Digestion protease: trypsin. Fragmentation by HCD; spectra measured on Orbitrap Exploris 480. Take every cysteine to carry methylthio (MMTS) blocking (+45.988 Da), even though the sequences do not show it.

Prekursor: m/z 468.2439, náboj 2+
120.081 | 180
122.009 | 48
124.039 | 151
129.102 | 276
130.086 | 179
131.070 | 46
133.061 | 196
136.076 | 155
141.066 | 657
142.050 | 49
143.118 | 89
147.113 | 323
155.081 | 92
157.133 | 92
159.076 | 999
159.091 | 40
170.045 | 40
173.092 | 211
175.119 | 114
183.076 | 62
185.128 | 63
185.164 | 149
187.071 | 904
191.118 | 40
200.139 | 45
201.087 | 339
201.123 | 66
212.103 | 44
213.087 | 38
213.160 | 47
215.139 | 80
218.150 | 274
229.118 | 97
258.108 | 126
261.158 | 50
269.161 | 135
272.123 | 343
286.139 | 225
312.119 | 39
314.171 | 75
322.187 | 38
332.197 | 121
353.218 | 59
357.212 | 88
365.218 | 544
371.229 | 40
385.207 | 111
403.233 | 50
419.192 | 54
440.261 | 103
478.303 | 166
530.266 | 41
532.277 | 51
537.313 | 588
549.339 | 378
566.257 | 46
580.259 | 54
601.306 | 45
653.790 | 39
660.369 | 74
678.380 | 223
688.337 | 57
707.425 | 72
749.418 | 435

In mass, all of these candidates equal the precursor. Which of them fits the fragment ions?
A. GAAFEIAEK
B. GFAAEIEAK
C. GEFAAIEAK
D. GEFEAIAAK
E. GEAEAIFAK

Option E.

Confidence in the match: 0.99
Assignments:
159.08,a2+
187.07,b2+
365.22,y3+
749.42,y7+
549.34,y5+
272.12,int. AEA
201.09,int. EA
147.11,y1+
129.10,y1-H2O+
218.15,y2+
678.38,y6+
173.09,int. EA-CO
120.08,imm. F
130.09,y1-NH3+
478.30,y4+
258.11,b3+
332.20,int. AIF
385.21,int. AEAI
157.13,int. AI-CO
314.17,int. EAI
660.37,y6-H2O+
201.12,y2-NH3+
185.13,int. AI
183.08,int. EA-H2O
261.16,int. IF
403.23,int. AIFA
200.14,y2-H2O+